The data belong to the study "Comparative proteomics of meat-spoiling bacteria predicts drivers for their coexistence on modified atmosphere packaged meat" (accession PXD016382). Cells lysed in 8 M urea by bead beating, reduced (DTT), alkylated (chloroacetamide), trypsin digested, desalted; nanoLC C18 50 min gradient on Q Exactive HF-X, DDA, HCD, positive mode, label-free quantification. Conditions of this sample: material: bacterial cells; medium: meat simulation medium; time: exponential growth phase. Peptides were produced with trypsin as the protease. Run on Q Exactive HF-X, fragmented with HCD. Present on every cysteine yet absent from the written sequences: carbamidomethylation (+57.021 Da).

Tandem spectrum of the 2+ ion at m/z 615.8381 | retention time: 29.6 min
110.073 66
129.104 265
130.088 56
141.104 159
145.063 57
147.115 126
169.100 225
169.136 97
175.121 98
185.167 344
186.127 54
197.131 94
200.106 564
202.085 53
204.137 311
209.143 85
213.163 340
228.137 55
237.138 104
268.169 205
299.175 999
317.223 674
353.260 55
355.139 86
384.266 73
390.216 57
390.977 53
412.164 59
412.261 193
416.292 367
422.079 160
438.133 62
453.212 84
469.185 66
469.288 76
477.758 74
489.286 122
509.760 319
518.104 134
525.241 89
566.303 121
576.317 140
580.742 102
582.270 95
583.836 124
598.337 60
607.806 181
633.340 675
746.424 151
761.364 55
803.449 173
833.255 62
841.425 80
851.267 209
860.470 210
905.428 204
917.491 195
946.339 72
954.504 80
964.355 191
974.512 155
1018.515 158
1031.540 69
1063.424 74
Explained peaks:
m/z 147.12: y1
m/z 204.14: y2
m/z 525.24: y5
m/z 905.43: y9
m/z 453.21: y9++
m/z 1018.52: y10
m/z 509.76: y10++
m/z 566.30: y11++
m/z 213.16: b2
m/z 129.10: y1-H2O
m/z 130.09: y1-NH3
m/z 186.13: y2-H2O
m/z 841.43: y9-CH4SO
m/z 477.76: y10-CH4SO++
m/z 185.17: a2
m/z 583.84: parent-CH4SO++
m/z 110.07: H immonium
Candidate: VLIGSHVSM(ox)SGK
P(correct): 85%
Close rivals: VLLGSHVSM(ox)SGK (10%)
I/L variants: identical fragment masses.
Mass error: +14.5 ppm